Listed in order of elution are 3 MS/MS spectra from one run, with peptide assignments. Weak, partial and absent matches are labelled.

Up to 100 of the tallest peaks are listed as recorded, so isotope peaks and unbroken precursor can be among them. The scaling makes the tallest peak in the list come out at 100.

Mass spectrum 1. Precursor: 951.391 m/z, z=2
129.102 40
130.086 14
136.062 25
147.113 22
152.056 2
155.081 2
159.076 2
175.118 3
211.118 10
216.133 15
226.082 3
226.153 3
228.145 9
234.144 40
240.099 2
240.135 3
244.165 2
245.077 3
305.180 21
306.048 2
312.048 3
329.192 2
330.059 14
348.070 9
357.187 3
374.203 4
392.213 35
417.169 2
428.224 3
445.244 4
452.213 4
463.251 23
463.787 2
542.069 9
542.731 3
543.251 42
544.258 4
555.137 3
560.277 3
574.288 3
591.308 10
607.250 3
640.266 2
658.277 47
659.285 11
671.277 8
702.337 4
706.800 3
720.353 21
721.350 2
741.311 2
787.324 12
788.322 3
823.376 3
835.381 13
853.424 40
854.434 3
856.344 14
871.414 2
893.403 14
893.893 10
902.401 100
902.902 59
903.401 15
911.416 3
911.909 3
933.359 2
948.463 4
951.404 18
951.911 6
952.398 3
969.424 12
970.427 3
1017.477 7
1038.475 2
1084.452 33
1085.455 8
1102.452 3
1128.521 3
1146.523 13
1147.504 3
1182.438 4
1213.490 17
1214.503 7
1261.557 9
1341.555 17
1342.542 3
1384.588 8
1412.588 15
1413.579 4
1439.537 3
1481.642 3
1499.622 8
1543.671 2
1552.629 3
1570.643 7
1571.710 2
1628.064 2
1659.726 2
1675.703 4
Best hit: AREADDES[+79.9663]LDEQASASK
Confidence: 0.99
Other contenders: none
Mods: phosphorylation on S8
Explained intensity: 76%
Observed mass: 1900.767 Da
Assigned peaks:
| m/z | ion |
|---|---|
| 129.102 | y(1)-H2O |
| 130.086 | y(1)-NH3 |
| 147.113 | y(1) |
| 159.076 | internal-AS |
| 211.118 | b(2)-NH3 |
| 216.133 | y(2)-H2O |
| 228.145 | b(2) |
| 234.144 | y(2) |
| 245.077 | internal-DE |
| 305.180 | y(3) |
| 329.192 | a(3) |
| 357.187 | b(3) |
| 374.203 | y(4)-H2O |
| 392.213 | y(4) |
| 428.224 | b(4) |
| 445.244 | y(5)-H2O |
| 463.251 | y(5) |
| 542.731 | b(10)-H3PO4++ |
| 543.251 | b(5) |
| 544.258 | b(5) M+1 |
| 574.288 | y(6)-NH3 |
| 591.308 | y(6) |
| 607.250 | b(11)-H3PO4++ |
| 640.266 | b(6)-H2O |
| 658.277 | b(6) |
| 659.285 | b(6) M+1 |
| 671.277 | b(12)-H3PO4++ |
| 702.337 | y(7)-H2O |
| 706.800 | b(13)-H3PO4++ |
| 720.353 | y(7) |
| 721.350 | y(7) M+1 |
| 787.324 | b(7) |
| 788.322 | b(7) M+1 |
| 835.381 | y(8) |
| 856.344 | b(8)-H3PO4 |
| 902.401 | prec-H3PO4++ |
| 902.902 | prec-H3PO4++ M+1 |
| 903.401 | prec-H3PO4++ M+2 |
| 948.463 | y(9) |
| 969.424 | b(9)-H3PO4 |
| 970.427 | b(9)-H3PO4 M+1 |
| 1017.477 | y(10)-H3PO4 |
| 1084.452 | b(10)-H3PO4 |
| 1085.455 | b(10)-H3PO4 M+1 |
| 1146.523 | y(11)-H3PO4 |
| 1182.438 | b(10) |
| 1213.490 | b(11)-H3PO4 |
| 1214.503 | b(11)-H3PO4 M+1 |
| 1261.557 | y(12)-H3PO4 |
| 1341.555 | b(12)-H3PO4 |
| 1412.588 | b(13)-H3PO4 |
| 1413.579 | b(13)-H3PO4 M+1 |
| 1439.537 | b(12) |
| 1499.622 | b(14)-H3PO4 |
| 1570.643 | b(15)-H3PO4 |

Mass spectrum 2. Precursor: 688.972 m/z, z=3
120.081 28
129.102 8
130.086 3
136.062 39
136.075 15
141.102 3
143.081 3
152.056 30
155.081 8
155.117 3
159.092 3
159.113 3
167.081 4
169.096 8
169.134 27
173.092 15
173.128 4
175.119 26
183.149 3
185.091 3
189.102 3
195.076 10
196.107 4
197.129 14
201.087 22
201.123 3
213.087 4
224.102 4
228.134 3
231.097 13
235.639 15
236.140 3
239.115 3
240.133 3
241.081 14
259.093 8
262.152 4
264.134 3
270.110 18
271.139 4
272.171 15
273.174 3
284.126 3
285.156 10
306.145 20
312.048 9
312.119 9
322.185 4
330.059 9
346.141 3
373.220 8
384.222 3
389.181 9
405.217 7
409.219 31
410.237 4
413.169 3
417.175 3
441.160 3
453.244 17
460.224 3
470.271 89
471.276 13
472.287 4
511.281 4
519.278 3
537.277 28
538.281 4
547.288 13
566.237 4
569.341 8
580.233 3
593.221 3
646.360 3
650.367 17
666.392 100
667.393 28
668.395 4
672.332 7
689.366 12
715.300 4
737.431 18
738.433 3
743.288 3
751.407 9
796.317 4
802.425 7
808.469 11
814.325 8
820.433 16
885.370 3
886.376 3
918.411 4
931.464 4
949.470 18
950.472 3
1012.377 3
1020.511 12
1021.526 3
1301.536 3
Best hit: AES[+79.9663]FPGHSC[+57.0215]GFAAPVPPTR
Confidence: 0.70
Other contenders: AESFPGHS[+79.9663]C[+57.0215]GFAAPVPPTR, 0.30
Observed mass: 2063.894 Da
Assigned peaks (first sequence):
| m/z | ion |
|---|---|
| 120.081 | imm. F |
| 173.092 | a(2) |
| 175.119 | y(1) |
| 201.087 | b(2) |
| 235.639 | y(4)++ |
| 236.140 | y(4)++ M+1 |
| 240.133 | internal-AAP |
| 270.110 | b(3)-H3PO4 |
| 373.220 | y(3) |
| 417.175 | b(4)-H3PO4 |
| 453.244 | y(4)-NH3 |
| 470.271 | y(4) |
| 471.276 | y(4) M+1 |
| 569.341 | y(5) |
| 580.233 | b(11)-H3PO4++ |
| 666.392 | y(6) |
| 667.393 | y(6) M+1 |
| 668.395 | y(6) M+2 |
| 737.431 | y(7) |
| 738.433 | y(7) M+1 |
| 808.469 | y(8) |
| 1301.536 | b(13)-H3PO4 |

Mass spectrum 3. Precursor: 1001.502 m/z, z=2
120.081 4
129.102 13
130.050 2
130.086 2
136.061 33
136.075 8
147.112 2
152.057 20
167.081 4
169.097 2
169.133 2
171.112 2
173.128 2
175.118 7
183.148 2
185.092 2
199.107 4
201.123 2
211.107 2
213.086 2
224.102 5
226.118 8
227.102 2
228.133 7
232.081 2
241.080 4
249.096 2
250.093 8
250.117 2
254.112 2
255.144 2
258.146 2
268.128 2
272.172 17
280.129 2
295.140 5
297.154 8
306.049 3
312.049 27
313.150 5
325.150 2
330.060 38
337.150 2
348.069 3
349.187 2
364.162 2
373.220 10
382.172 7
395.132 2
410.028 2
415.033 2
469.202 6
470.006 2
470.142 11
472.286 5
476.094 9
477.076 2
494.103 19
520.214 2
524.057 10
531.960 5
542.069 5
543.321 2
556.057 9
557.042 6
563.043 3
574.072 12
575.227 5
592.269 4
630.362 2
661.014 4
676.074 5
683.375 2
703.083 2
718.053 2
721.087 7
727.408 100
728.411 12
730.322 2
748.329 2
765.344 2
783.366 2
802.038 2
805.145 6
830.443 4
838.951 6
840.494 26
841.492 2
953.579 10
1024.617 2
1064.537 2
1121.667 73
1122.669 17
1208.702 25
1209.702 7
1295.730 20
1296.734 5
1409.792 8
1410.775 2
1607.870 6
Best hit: LNS[+79.9663]PTNSSPALLPSAVTPR
Confidence: 0.99
Other contenders: none
Mods: phosphorylation on S3
Explained intensity: 54%
Observed mass: 2000.989 Da
Assigned peaks:
| m/z | ion |
|---|---|
| 167.081 | internal-SP-H2O |
| 169.097 | internal-PA |
| 171.112 | internal-AV |
| 173.128 | internal-VT-CO |
| 175.118 | y(1) |
| 185.092 | internal-SP |
| 199.107 | internal-PT |
| 201.123 | internal-VT |
| 211.107 | b(2)-NH3 |
| 228.133 | b(2) |
| 255.144 | y(2)-NH3 |
| 258.146 | internal-SAV |
| 272.172 | y(2) |
| 295.140 | internal-PTN-H2O |
| 297.154 | b(3)-H3PO4 |
| 313.150 | internal-PTN |
| 373.220 | y(3) |
| 395.132 | b(3) |
| 472.286 | y(4) |
| 543.321 | y(5) |
| 575.227 | b(5)-H2O |
| 630.362 | y(6) |
| 727.408 | y(7) |
| 728.411 | y(7) M+1 |
| 783.366 | b(8)-H3PO4 |
| 838.951 | y(17)-H3PO4++ |
| 840.494 | y(8) |
| 841.492 | y(8) M+1 |
| 953.579 | y(9) |
| 1024.617 | y(10) |
| 1064.537 | b(11)-H3PO4 |
| 1121.667 | y(11) |
| 1122.669 | y(11) M+1 |
| 1208.702 | y(12) |
| 1209.702 | y(12) M+1 |
| 1295.730 | y(13) |
| 1296.734 | y(13) M+1 |
| 1409.792 | y(14) |
| 1607.870 | y(16) |

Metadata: Sample: Mus musculus. Sample details: extract: phosphopeptides (titanium dioxide enrichment). Enzyme: trypsin. MS instrument: Q Exactive.